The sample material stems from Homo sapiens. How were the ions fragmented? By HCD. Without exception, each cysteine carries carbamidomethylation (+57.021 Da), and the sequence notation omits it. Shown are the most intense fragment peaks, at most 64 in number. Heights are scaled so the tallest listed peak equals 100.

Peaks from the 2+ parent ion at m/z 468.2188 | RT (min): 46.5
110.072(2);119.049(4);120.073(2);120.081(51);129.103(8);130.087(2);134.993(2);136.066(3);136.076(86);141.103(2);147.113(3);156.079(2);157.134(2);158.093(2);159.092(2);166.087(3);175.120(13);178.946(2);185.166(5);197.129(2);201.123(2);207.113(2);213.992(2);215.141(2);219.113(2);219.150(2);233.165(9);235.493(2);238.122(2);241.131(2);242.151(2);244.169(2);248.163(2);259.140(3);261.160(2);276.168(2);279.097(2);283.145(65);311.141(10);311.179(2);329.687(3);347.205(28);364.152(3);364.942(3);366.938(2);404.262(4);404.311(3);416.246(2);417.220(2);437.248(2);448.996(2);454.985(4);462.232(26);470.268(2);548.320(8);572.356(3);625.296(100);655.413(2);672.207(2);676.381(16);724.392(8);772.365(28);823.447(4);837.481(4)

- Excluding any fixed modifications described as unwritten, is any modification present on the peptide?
  None.

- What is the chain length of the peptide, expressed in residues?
  7 residues long.

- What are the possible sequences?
  YFYDATR [firm, 99%]

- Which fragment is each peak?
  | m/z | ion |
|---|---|
| 625.296 | y5 |
| 136.076 | Imm-Y |
| 283.145 | a2 |
| 120.081 | Imm-F |
| 347.205 | y3 |
| 772.365 | y6 |
| 462.232 | y4 |
| 175.120 | y1 |
| 311.141 | b2 |
| 259.140 | y2-NH3 |
| 276.168 | y2 |
| 158.093 | y1-NH3 |
| 279.097 | int. YD |